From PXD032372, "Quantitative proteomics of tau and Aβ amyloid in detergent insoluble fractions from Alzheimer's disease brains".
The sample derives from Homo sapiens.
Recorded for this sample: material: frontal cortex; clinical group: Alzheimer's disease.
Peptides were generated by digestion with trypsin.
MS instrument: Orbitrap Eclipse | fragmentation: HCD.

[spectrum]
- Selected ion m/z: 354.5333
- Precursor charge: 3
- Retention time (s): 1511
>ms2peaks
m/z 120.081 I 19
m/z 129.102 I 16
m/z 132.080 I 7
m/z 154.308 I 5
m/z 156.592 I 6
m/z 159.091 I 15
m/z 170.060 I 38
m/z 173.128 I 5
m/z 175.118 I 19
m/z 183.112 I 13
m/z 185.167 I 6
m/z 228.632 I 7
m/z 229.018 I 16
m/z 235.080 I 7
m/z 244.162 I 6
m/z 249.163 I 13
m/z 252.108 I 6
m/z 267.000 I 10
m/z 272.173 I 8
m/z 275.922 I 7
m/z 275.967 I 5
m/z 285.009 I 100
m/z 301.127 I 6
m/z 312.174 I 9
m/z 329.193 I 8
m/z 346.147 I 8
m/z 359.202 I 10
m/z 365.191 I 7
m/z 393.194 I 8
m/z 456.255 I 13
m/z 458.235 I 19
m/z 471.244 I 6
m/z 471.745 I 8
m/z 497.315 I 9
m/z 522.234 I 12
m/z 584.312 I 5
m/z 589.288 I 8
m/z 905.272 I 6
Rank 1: INHLGAPSPR (0.90)
Modified residues: none
Calculated monoisotopic mass: 1060.5778 Da
Precursor error: +0.3 ppm
Intensity explained: 14%
Backbone bonds with an ion: 6 of 9
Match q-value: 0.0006
From protein: Protocadherin alpha-C2 (PCDHAC2, Q9Y5I4)
Position in protein: 79-88
Organism: Homo sapiens
Observed mass: 1060.578 Da
Assignments:
* 175.118 = y1
* 272.173 = y2
* 359.202 = y3
* 456.255 = y4
* 228.632 = y4^2
* 584.312 = y6
* 365.191 = b3